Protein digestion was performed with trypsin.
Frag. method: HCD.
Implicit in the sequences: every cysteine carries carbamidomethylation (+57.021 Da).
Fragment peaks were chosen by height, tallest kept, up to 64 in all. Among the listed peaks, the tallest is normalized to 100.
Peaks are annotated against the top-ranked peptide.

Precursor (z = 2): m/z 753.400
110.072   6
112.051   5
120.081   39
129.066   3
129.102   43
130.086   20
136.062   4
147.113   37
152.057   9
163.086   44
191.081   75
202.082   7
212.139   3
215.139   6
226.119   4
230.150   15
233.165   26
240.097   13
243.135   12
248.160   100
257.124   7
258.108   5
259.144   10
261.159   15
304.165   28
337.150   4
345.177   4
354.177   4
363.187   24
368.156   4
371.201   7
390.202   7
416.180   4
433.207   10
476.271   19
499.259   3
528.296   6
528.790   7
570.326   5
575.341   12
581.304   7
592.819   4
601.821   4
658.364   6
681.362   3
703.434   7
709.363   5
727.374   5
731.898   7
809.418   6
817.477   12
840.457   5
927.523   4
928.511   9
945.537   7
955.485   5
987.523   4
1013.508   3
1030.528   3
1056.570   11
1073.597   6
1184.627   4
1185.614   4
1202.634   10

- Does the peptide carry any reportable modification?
  Yep: carbamylation on the N-terminus.

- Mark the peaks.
  y1 +K (147.113), y2 +T (248.160), y3 +D (363.187), y4 +L (476.271), y5 +V (575.341), y6 +K (703.434), y7 +N (817.477), y8 +Q (945.537), y9 +Q (1073.597), y10 +E (1202.634), y10^2 (601.821), y11^2 +L (658.364), b1 +[Carbamyl]-F (191.081), b2 +L (304.165), b3 +E (433.207), b8 (1030.528), y1-H2O (129.102), y1-NH3 (130.086), y2-H2O (230.150), y3-H2O (345.177), y8-H2O (927.523), y8-NH3 (928.511), y9-NH3 (1056.570), y9-H2O^2 (528.296), y9-NH3^2 (528.790), y10-H2O (1184.627), y10-NH3 (1185.614), y10-H2O^2 (592.819), b8-NH3 (1013.508), a1 (163.086), internal LE-CO (215.139), internal EQ-H2O (240.097), internal LE (243.135), internal QQ (257.124), internal EQ (258.108), internal QNK (371.201), internal QQNK (499.259), F immonium (120.081)

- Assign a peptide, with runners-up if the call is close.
  [Carbamyl]-FLEQQNKVLDTK (99%)

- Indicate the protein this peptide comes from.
  Keratin, type II cytoskeletal 5 (KRT5, P13647), residues 188 to 199; number of other genes with the same peptide: 2.

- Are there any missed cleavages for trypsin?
  No cut occurred after K7, so the count is 1.

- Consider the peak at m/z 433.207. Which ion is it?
  m/z 433.207 represents b3, namely the first 3 residues (FLE), charge 1+.

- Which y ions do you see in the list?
  y1, y2, y3, y4, y5, y6, y7, y8, y9, y10 and y11.